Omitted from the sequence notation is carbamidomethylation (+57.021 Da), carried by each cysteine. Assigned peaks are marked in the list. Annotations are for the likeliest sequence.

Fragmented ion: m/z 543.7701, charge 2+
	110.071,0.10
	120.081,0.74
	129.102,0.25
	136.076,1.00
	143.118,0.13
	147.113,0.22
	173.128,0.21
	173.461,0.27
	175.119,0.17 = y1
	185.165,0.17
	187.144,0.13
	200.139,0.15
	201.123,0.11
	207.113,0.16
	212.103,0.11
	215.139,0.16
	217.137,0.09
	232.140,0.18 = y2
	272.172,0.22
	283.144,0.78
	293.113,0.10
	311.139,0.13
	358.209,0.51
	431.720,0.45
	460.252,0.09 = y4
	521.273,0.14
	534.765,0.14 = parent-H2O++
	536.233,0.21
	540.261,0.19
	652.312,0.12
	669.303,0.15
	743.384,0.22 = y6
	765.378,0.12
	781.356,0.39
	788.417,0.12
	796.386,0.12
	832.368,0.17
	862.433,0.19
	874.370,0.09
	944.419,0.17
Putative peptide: QGGTPWLDGR - probable
Modifications: none | Molecular formula: C47H71N15O15 | Precursor mass error: +0.2 ppm | Cleavages seen: 4 of 9

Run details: Cleavage enzyme: trypsin. Instrument used: Orbitrap Fusion. Fragmentation used: HCD.